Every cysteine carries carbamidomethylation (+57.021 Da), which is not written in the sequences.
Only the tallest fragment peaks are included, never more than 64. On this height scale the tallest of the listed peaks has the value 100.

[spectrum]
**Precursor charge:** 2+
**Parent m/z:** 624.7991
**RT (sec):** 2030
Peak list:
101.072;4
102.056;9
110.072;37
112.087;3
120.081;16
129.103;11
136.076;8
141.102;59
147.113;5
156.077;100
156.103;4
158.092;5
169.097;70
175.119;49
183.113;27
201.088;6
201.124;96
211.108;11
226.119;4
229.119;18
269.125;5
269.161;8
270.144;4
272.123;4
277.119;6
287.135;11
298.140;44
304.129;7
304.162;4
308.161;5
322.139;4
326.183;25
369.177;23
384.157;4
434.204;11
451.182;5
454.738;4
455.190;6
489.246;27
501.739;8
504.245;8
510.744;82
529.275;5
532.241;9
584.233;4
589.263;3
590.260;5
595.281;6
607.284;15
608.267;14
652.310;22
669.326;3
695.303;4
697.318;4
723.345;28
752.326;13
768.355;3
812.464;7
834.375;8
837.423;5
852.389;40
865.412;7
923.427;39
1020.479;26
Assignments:
156.077,y1 +H
269.161,y2 +I
489.246,y4 +YG
652.310,y5 +Y
723.345,y6 +A
852.389,y7 +E
1020.479,y9 +PA
510.744,y9^2
229.119,b2 +EV
834.375,y7-H2O
501.739,y9-H2O^2
211.108,b2-H2O
308.161,b3-H2O
102.056,a1
201.124,a2
141.102,internal PA-CO
169.097,internal PA
201.088,internal AE
272.123,internal AEA
298.140,internal PAE
369.177,internal PAEA
384.157,internal YYG
455.190,internal AYYG
532.241,internal PAEAY
695.303,internal PAEAYY
110.072,imm H
136.076,imm Y
Peptide call: EVPAEAYYGIH
How sure: 99%
Lower-ranked matches: none in contention
PTMs: none | Precursor error: +1.1 ppm | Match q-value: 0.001 | From protein: Aspartate ammonia-lyase (aspA, A0A6L9JN08) | Protein positions: 16-26 | Peptide ends: one end was not made by the enzyme | Residues the ladder does not order: E1-V2, P3-A4, Y8-G9

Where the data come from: Origin (species): Photorhabdus laumondii. Protease: trypsin. The mass spectrometer was Q Exactive.